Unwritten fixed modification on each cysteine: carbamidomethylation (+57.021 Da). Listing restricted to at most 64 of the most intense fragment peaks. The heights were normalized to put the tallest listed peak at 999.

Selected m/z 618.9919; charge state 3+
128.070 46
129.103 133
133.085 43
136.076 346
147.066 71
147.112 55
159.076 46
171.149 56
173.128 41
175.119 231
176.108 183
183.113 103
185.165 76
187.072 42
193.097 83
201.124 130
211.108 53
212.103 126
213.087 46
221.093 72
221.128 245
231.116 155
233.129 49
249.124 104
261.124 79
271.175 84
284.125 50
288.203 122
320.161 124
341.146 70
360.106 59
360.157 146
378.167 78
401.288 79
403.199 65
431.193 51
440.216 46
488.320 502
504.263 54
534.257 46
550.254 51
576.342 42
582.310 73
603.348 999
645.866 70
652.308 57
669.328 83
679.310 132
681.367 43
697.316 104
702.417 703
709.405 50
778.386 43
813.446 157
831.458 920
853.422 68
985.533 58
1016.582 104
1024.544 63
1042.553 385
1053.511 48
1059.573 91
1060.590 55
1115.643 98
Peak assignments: 175.119 = y1; 288.203 = y2; 401.288 = y3; 488.320 = y4; 603.348 = y5; 702.417 = y6; 831.458 = y7; 1059.573 = y9; 249.124 = b2; 378.167 = b3; 534.257 = b5; 697.316 = b6; 271.175 = y2-NH3; 813.446 = y7-H2O; 985.533 = y8-NH3; 1042.553 = y9-NH3; 231.116 = b2-H2O; 360.157 = b3-H2O; 679.310 = b6-H2O; 778.386 = b7-H2O; 221.128 = a2; 669.328 = a6; 173.128 = int(SI-CO); 183.113 = int(SI-H2O); 193.097 = int(GY-CO); 201.124 = int(SI); 221.093 = int(GY); 320.161 = int(VGY); 136.076 = Y immonium; 1060.590 = y9 M+1
Proposed peptides:
  FTEVGYVGK(carb)EVDSIIR (fairly high)
PTMs: carbamylation on K9
Elemental formula: C83H131N21O27
Calculated monoisotopic mass: 1853.9523 Da
Share of listed intensity explained: 74%
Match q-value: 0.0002
Species: Enterobacter cloacae
Order not shown by the fragments: F1-T2, V4-G5, G8-K9

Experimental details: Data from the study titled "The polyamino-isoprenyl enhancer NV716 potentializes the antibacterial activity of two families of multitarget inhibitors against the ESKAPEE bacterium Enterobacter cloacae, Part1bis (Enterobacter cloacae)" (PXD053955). Species sampled: Enterobacter cloacae. The peptides come from proteins digested with trypsin. Spectra were acquired on Q Exactive Plus. Where isotope peaks gave a fragment's charge, it was converted to its singly charged m/z.